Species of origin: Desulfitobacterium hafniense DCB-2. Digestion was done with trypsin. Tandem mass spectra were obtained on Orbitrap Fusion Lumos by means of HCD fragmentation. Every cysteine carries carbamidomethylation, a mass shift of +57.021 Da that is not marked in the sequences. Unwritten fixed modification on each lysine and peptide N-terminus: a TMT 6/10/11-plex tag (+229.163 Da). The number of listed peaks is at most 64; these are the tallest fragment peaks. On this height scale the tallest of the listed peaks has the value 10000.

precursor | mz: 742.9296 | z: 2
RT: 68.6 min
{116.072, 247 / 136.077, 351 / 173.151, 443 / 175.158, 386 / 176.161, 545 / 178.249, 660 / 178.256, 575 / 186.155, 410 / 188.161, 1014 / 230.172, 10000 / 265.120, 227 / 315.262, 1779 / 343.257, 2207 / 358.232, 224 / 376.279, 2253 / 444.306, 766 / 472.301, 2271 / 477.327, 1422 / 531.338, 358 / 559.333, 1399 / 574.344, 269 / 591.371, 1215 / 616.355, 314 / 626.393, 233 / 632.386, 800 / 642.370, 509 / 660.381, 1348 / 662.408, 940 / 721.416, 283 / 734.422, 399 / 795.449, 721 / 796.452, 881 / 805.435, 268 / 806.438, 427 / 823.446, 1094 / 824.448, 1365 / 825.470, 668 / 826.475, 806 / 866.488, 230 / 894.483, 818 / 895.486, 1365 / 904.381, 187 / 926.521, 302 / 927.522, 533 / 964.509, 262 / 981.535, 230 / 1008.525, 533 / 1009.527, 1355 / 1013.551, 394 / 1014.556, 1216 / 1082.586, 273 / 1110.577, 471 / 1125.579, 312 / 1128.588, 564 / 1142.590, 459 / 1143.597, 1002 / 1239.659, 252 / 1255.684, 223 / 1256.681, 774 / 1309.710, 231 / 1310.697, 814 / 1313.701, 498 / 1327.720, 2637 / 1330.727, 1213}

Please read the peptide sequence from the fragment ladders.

Precursor m/z 742.9296 at 2+ works out to 1483.845 Da neutral mass.

The y ions, taken from the C-terminus, build up from water plus a proton (19.018):
y1 376.279: +357.261 = K(+229.16)
y2 477.327: +101.048 = T
y3 591.371: +114.044 = N
y4 662.408: +71.037 = A
y5 825.470: +163.062 = Y
y6 926.521: +101.051 = T
y7 1013.551: +87.030 = S
y8 1142.590: +129.039 = E
MH+ minus the last y ion: 342.26 = L/I with the terminal +229.16

b ions in order from the N-terminus, measured from a proton (1.007):
b1 343.257: +342.250 = L/I with the terminal +229.16
b2 472.301: +129.044 = E
b3 559.333: +87.032 = S
b4 660.381: +101.048 = T
b5 823.446: +163.065 = Y
b6 894.483: +71.037 = A
b7 1008.525: +114.042 = N
From the last b ion to the whole peptide (MH+, less water): 458.32 = a gap that fits K(+229.16) + T (order open)

The matched peptide is LESTYANTK, calculated mass 1483.829 Da. These steps cannot tell L from I.

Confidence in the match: 0.99
Assignments: y_1 (376.279); y_2 (477.327); y_3 (591.371); y_4 (662.408); y_5 (825.470); y_6 (926.521); y_7 (1013.551); y_8 (1142.590); b_1 (343.257); b_2 (472.301); b_3 (559.333); b_4 (660.381); b_5 (823.446); b_6 (894.483); b_7 (1008.525); y_3-NH3 (574.344); y_8-NH3 (1125.579); b_4-H2O (642.370); b_5-H2O (805.435); a_1 (315.262); a_2 (444.306); a_3 (531.338); a_4 (632.386); a_5 (795.449); a_6 (866.488); imm(Y) (136.077); whole tag (230.172)